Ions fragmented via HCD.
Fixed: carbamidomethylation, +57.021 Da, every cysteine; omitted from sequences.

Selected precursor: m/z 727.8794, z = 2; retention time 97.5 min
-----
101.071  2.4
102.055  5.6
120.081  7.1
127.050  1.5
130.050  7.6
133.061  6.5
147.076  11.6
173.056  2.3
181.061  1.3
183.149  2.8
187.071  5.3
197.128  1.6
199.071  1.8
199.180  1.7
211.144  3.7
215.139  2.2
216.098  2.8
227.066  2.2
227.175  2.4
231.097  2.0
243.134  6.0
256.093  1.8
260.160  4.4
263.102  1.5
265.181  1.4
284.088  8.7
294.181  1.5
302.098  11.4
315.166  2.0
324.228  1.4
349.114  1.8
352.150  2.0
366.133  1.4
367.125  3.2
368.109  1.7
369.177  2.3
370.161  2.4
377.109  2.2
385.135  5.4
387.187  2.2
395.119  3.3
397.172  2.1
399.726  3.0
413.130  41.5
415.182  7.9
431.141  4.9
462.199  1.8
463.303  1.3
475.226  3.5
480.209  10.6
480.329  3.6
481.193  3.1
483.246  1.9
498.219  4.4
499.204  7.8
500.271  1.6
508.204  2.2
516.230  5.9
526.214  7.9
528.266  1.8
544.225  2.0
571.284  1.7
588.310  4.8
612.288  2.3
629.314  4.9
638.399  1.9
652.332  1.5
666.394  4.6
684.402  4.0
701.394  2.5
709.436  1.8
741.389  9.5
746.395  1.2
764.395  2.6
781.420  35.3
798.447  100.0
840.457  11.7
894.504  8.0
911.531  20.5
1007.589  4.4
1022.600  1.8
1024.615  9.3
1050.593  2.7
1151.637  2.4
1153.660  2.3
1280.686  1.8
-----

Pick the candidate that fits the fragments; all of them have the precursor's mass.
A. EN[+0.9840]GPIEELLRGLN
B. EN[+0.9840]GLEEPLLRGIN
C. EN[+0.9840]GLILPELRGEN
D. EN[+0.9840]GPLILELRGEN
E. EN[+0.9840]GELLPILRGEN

EN[+0.9840]GELLPILRGEN, listed as E. Matched b and y ions by option: 3 for A, 6 for B, 7 for C, 5 for D and 12 for E.

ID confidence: almost certain, 99%
What each peak is: 798.447: y(7) | 413.130: b(4)-H2O | 781.420: y(7)-NH3 | 911.531: y(8) | 302.098: b(3) | 1024.615: y(9) | 284.088: b(3)-H2O | 894.504: y(8)-NH3 | 415.182: int. N[+0.9840]GEL | 526.214: b(5)-H2O | 133.061: y(1) | 243.134: int. EL | 516.230: a(5) | 102.055: a(1) | 187.071: int. GE | 431.141: b(4) | 588.310: y(5) | 666.394: int. PILRGE | 1007.589: y(9)-NH3 | 211.144: int. LP | 480.329: int. PILR | 475.226: y(4) | 399.726: y(7)²⁺ | 183.149: int. LP-CO | 701.394: y(6) | 227.175: int. LL | 1153.660: y(10) | 173.056: int. N[+0.9840]G | 215.139: int. EL-CO | 227.066: b(2)-H2O | 544.225: b(5) | 571.284: y(5)-NH3 | 199.180: int. LL-CO | 324.228: int. LLP